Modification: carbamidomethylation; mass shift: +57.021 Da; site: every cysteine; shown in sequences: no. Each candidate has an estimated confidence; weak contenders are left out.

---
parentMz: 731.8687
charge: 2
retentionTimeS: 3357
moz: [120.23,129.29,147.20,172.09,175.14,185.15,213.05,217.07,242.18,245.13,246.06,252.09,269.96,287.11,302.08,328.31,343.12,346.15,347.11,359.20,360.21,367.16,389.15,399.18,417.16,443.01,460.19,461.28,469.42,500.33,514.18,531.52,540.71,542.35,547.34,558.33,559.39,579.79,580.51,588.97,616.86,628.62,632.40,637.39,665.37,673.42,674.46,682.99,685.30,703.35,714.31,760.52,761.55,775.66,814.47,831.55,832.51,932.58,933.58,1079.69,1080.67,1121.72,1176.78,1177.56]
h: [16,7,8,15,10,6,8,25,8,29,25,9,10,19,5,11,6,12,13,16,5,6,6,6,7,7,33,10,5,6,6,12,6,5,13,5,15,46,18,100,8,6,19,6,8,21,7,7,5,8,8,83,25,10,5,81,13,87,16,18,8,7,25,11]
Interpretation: GNDPFTASNVTLAR
Assignment confidence: almost certain, 99%
PTMs: none; Formula: C62H99N19O22; Monoisotopic mass: 1461.7212 Da; Precursor mass error: +1.1 ppm; Intensity explained: 70%; Cleavages seen: 11 of 13; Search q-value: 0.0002; Neutral mass: 1461.723 Da; Order not shown by the fragments: G1-N2, L12-A13
Peak labels:
- y1, 175.14
- y3, 359.20
- y4, 460.19
- y5, 559.39
- y6, 673.42
- y7, 760.52
- y8, 831.55
- y9, 932.58
- y10, 1079.69
- y11, 1176.78
- y11 2+, 588.97
- b2, 172.09
- b3, 287.11
- b6, 632.40
- b7, 703.35
- y5-NH3, 542.35
- y8-NH3, 814.47
- y11-H2O 2+, 579.79
- b3-NH3, 269.96
- b4-NH3, 367.16
- b5-NH3, 514.18
- b7-H2O, 685.30
- y10-H2O 2+ or b5, 531.52
- imm(F), 120.23
- y3 isotope, 360.21
- y4 isotope, 461.28
- y6 isotope, 674.46
- y7 isotope, 761.55
- y8 isotope, 832.51
- y9 isotope, 933.58
- y10 isotope, 1080.67

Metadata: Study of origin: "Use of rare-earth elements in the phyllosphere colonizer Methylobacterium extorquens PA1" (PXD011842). The sample was taken from Methylorubrum extorquens PA1. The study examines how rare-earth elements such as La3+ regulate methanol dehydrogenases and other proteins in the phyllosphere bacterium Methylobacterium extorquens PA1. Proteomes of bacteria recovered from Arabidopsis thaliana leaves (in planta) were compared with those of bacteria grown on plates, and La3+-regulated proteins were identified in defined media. Conditions of this sample: strain: PA1; material: bacterial cells. Proteolysis: trypsin. Instrument = Orbitrap Fusion; fragmentation = HCD. The fragment scans are low resolution (about ±0.5 m/z).